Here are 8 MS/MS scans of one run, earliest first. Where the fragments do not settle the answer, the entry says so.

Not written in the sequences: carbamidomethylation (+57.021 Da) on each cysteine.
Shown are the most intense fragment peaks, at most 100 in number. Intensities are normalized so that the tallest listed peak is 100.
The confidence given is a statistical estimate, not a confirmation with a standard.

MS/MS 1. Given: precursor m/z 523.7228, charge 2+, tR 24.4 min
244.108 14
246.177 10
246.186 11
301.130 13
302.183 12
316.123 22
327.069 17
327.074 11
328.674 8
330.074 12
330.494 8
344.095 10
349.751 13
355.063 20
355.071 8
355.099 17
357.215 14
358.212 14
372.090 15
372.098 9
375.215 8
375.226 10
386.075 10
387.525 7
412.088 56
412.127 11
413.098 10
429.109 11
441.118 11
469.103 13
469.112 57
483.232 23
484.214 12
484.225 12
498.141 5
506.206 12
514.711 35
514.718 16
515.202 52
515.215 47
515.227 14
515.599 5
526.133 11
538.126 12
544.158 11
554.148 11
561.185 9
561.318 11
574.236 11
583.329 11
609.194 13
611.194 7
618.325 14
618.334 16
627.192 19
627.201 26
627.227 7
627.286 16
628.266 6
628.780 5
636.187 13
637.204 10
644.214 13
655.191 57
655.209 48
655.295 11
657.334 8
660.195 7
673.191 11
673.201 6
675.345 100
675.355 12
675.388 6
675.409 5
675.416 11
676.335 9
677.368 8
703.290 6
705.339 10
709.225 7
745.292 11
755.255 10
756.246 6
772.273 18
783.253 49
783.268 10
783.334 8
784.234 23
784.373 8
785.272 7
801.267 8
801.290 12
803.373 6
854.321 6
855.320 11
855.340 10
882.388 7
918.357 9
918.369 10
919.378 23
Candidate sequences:
* QY[+79.9663]GGWEVK	firm
Bonds covered: 5 of 7 | Protein match: Exocyst complex component 2 (EXOC2, Q96KP1) | Precursor neutral mass: 1045.431 Da
Annotation: 246.177 [y2]; 301.130 [internal-GGW]; 344.095 [a2]; 355.071 [b2-NH3]; 357.215 [y3-H2O]; 372.098 [b2]; 375.226 [y3]; 412.088 [b3-NH3]; 429.109 [b3]; 469.112 [b4-NH3]; 514.718 [precursor-H2O++]; 515.202 [precursor-NH3++]; 544.158 [internal-Y[+79.9663]GGW]; 618.325 [y5]; 655.191 [b5-NH3]; 657.334 [y6-H2O]; 675.345 [y6]; 783.253 [b6-H2O]; 784.234 [b6-NH3]; 801.267 [b6]; 918.369 [y7]

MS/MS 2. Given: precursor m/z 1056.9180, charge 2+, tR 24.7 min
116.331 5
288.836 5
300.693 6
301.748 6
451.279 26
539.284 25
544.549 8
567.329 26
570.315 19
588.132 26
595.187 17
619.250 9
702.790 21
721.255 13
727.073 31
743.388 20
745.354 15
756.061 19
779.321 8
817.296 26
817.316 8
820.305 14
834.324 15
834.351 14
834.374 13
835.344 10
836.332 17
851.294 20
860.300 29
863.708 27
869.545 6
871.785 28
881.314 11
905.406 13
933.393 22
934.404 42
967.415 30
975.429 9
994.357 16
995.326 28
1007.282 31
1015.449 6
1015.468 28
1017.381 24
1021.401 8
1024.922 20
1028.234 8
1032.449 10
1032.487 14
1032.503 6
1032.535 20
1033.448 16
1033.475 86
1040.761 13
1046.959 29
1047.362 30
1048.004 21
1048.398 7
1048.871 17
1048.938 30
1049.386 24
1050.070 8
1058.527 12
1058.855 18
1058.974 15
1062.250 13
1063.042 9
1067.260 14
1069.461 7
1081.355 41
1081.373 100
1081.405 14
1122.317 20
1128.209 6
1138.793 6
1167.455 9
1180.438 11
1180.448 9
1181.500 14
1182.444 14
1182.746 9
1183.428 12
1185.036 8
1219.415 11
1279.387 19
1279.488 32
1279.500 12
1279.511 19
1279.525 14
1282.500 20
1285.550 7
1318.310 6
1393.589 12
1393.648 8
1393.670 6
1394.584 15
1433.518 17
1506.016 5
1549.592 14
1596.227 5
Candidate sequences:
* TDM[+15.9949]DNQIVVSDY[+79.9663]AQM[+15.9949]DR	good
Bonds covered: 4 of 16 | Protein match: T-complex protein 1 subunit delta (CCT4, P50991) | Precursor neutral mass: 2111.821 Da
Annotation: 619.250 [y5-NH3]; 721.255 [b6]; 817.296 [b7-NH3]; 834.324 [b7]; 905.406 [a8]; 933.393 [b8]; 1015.449 [b9-NH3]; 1024.922 [precursor-CH4SO++]; 1032.449 [b9]; 1048.398 [precursor-NH3++]; 1081.373 [y8]; 1180.438 [y9]; 1279.500 [y10]

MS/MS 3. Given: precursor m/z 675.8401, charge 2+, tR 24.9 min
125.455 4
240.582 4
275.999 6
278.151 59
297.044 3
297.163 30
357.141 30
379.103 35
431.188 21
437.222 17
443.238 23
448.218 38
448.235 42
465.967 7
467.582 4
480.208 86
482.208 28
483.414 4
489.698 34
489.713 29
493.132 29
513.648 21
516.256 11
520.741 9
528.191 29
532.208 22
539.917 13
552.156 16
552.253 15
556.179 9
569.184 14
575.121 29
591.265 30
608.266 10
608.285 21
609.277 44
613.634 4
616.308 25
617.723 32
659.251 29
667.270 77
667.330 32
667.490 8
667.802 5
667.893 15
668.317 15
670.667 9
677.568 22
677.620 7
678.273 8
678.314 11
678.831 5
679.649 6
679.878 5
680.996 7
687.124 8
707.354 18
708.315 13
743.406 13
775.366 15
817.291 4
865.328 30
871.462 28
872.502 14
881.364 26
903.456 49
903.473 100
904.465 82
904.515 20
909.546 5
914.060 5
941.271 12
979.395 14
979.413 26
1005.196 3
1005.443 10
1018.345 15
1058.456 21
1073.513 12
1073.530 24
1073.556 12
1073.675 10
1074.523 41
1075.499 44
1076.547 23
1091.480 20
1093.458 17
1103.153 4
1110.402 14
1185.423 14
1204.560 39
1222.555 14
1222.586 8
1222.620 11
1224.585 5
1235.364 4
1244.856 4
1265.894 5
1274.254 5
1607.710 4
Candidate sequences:
* KFGDPVVQSDMK	firm
Bonds covered: 7 of 11 | Protein match: Heat shock 70 kDa protein 1A (HSPA1A, P0DMV8) | Precursor neutral mass: 1349.666 Da
Annotation: 278.151 [y2]; 431.188 [b4-NH3]; 448.218 [b4]; 480.208 [y4]; 608.266 [y5]; 667.330 [precursor-NH3++]; 743.406 [b7]; 871.462 [b8]; 903.456 [y8]; 1058.456 [y10-NH3]; 1073.530 [b10]; 1075.499 [y10]; 1204.560 [b11]; 1222.586 [y11]

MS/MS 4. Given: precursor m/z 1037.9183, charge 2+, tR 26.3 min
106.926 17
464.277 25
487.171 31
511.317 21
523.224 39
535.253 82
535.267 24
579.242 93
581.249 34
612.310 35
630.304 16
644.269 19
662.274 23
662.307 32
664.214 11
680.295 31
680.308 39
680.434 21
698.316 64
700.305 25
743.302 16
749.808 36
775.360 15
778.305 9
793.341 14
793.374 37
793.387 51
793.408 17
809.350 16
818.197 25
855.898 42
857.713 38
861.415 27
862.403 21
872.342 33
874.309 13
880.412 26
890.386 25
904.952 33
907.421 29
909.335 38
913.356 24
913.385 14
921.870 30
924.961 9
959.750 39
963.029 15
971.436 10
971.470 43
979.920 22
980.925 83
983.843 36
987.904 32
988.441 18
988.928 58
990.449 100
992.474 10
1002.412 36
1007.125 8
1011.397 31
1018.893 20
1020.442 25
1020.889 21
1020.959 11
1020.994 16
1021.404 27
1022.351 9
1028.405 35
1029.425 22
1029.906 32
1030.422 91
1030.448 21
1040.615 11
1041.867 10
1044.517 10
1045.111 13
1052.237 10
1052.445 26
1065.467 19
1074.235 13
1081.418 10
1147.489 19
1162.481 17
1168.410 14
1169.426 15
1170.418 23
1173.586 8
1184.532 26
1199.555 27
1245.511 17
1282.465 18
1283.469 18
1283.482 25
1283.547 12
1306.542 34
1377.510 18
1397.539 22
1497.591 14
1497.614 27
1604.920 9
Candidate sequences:
* AYQDTTLNSSS[+79.9663]EYCVEK	tentative
* AYQDTTLNSS[+79.9663]SEYCVEK	speculative
* AYQDTTLNS[+79.9663]SSEYCVEK	speculative
Protein match: Putative pre-mRNA-splicing factor ATP-dependent RNA helicase DHX32 (DHX32, Q7L7V1) | Precursor neutral mass: 2073.822 Da
Annotation (top candidate): 535.253 [y4]; 579.242 [b5]; 662.274 [b6-H2O]; 680.295 [b6]; 680.308 [y5-H2O]; 698.316 [y5]; 775.360 [b7-H2O]; 793.374 [b7]; 809.350 [y6-H2O]; 890.386 [b8-NH3]; 907.421 [b8]; 988.928 [precursor-H3PO4++]; 1002.412 [y16++]; 1029.425 [precursor-NH3++]; 1168.410 [y9]; 1282.465 [y10]; 1283.469 [y10 iso1]; 1377.510 [b12]

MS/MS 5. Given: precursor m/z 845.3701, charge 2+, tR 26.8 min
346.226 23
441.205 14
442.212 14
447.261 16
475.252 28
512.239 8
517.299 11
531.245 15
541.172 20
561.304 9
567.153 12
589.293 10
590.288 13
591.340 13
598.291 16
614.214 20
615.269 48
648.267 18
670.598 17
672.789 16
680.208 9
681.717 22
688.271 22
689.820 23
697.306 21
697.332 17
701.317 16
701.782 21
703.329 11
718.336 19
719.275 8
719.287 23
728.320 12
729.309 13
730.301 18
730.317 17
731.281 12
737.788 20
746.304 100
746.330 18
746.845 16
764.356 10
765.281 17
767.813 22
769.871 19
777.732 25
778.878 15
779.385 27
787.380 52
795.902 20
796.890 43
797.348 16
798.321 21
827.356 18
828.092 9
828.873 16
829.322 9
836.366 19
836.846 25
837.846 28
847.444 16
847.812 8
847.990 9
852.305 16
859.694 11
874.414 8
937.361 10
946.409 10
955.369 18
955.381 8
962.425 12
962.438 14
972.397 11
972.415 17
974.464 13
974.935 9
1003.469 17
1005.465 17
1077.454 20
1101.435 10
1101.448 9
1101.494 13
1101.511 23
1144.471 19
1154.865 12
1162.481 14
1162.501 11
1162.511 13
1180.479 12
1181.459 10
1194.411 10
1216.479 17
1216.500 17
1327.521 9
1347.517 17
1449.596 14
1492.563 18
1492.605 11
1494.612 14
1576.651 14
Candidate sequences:
* VVFENEQDNSS[+79.9663]LTK	tentative
* VVFENEQDNSSLT[+79.9663]K	tentative
* VVFENEQDNS[+79.9663]SLTK	speculative
Protein match: Bridge-like lipid transfer protein family member 1 (BLTP1, Q2LD37) | Precursor neutral mass: 1688.726 Da
Annotation (top candidate): 475.252 [b4]; 517.299 [y5-H3PO4]; 589.293 [b5]; 615.269 [y5]; 697.306 [y12-H3PO4++]; 701.317 [b6-NH3]; 718.336 [b6]; 729.309 [y6]; 737.788 [y12-NH3++]; 746.304 [y12++]; 746.845 [y13-H3PO4++]; 836.366 [precursor-H2O++]; 836.846 [precursor-NH3++]; 874.414 [y8-H3PO4]; 955.381 [y8-NH3]; 972.397 [y8]; 1003.469 [y9-H3PO4]; 1101.448 [y9]; 1144.471 [b10-H2O]; 1162.501 [b10]

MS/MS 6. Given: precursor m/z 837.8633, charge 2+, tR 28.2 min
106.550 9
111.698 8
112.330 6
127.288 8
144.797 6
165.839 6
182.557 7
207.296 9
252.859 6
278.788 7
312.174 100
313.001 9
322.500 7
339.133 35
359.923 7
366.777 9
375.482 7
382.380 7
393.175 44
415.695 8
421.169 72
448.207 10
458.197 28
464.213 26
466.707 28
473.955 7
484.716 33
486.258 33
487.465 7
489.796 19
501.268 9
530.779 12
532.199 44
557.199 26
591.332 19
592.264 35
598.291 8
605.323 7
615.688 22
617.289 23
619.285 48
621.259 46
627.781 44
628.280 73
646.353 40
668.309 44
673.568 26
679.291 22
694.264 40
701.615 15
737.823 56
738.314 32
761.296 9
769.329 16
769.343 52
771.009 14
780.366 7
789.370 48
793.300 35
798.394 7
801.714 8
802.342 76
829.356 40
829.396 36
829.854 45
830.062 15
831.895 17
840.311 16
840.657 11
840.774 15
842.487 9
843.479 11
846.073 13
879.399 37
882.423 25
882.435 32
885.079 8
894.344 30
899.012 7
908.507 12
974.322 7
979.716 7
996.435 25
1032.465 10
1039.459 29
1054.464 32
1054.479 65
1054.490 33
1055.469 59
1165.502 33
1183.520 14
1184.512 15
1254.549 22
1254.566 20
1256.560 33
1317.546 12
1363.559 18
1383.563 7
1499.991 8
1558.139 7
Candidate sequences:
* AEGYAEGDLTLY[+79.9663]HR	firm
Bonds covered: 8 of 13 | Protein match: pre-rRNA 2'-O-ribose RNA methyltransferase FTSJ3 (FTSJ3, Q8IY81) | Precursor neutral mass: 1673.712 Da
Annotation: 312.174 [y2]; 393.175 [a4]; 421.169 [b4]; 592.264 [y9++]; 621.259 [b6]; 627.781 [y10++]; 737.823 [y12++]; 769.343 [y5]; 793.300 [b8]; 802.342 [y13++]; 829.356 [precursor-NH3++]; 829.854 [precursor-NH3++ iso1]; 882.423 [y6]; 1054.464 [y8]; 1165.502 [y9-H2O]; 1183.520 [y9]; 1254.549 [y10]; 1363.559 [b12]

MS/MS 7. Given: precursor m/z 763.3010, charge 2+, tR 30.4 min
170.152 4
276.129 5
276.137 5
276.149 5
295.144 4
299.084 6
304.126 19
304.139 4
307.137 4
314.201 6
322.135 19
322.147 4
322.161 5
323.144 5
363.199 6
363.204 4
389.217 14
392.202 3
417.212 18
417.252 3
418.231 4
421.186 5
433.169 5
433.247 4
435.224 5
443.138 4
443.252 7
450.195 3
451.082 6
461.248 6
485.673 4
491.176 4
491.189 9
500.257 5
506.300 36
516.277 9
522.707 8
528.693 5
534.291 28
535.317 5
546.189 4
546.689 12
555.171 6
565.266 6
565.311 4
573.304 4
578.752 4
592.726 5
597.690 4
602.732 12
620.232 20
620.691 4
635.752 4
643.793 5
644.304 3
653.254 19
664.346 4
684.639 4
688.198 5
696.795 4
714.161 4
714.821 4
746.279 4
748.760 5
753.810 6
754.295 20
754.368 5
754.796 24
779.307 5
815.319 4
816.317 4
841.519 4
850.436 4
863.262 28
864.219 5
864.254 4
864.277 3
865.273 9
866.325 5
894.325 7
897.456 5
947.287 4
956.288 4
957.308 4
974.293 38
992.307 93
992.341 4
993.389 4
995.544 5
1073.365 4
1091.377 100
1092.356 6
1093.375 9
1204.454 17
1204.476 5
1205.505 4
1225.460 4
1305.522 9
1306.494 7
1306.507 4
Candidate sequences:
* GYTLVEY[+79.9663]ETY[+79.9663]K	firm
Bonds covered: 7 of 10 | Protein match: RNA-binding protein 8A (RBM8A, Q9Y5S9) | Precursor neutral mass: 1524.587 Da
Annotation: 304.126 [b3-H2O]; 322.135 [b3]; 417.212 [b4-H2O]; 435.224 [b4]; 443.252 [internal-TLVE]; 491.189 [y3]; 506.300 [a5]; 516.277 [b5-H2O]; 534.291 [b5]; 546.189 [y7++]; 602.732 [y8++]; 620.232 [y4]; 653.254 [y9++]; 754.295 [precursor-H2O++]; 754.796 [precursor-H2O++ iso1]; 863.262 [y5]; 974.293 [y6-H2O]; 992.307 [y6]; 1073.365 [y7-H2O]; 1091.377 [y7]; 1204.454 [y8]

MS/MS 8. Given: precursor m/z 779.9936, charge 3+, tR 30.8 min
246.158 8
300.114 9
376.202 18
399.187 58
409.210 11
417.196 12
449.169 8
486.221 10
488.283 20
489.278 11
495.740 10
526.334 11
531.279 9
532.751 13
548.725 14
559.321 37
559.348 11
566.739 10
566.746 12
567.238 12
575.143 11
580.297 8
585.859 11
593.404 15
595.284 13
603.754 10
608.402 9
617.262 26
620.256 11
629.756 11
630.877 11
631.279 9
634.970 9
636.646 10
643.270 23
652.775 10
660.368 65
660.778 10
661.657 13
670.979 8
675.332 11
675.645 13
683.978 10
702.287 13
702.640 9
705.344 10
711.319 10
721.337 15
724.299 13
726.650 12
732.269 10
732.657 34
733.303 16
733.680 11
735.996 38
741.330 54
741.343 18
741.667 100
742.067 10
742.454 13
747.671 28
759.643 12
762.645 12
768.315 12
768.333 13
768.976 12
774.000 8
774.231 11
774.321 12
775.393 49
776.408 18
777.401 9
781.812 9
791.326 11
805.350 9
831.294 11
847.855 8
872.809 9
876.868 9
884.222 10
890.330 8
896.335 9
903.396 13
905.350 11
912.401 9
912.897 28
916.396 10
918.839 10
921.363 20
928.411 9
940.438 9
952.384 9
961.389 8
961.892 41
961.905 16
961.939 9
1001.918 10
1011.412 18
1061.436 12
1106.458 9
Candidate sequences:
* DTTVISHS[+79.9663]PNTS[+79.9663]YDTALEAR	tentative
* DTTVISHS[+79.9663]PNTSY[+79.9663]DTALEAR	speculative
* DTTVIS[+79.9663]HSPNTS[+79.9663]YDTALEAR	speculative
* DTTVIS[+79.9663]HSPNTSY[+79.9663]DTALEAR	speculative
Protein match: Angiomotin (AMOT, Q4VCS5) | Precursor neutral mass: 2336.959 Da
Annotation (top candidate): 246.158 [y2]; 300.114 [b3-H2O]; 399.187 [b4-H2O]; 417.196 [b4]; 488.283 [y4]; 559.321 [y5]; 566.739 [b10++]; 567.238 [b10++ iso1]; 603.754 [y10++]; 617.262 [b11++]; 660.368 [y6]; 660.778 [y11++]; 733.303 [b13-H3PO4++]; 774.000 [precursor-H2O+++]; 774.321 [precursor-NH3+++]; 775.393 [y7]; 831.294 [b14-NH3++]; 876.868 [b16-H3PO4++]; 890.330 [b15++]; 896.335 [y15-NH3++]; 912.401 [y16-H3PO4++]; 921.363 [b8]; 952.384 [y16-H2O++]; 961.389 [y16++]; 961.939 [y17-H3PO4++]; 1001.918 [y17-H2O++]; 1061.436 [y18++]

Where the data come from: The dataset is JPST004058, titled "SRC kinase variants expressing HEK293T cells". Taxon: Homo sapiens. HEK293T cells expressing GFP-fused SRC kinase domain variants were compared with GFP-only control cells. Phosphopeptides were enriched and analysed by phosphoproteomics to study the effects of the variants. Experimental condition: strain: HEK293T; material: cell lysate; extract: TiO2 phosphopeptide enrichment. Cleavage enzyme: trypsin.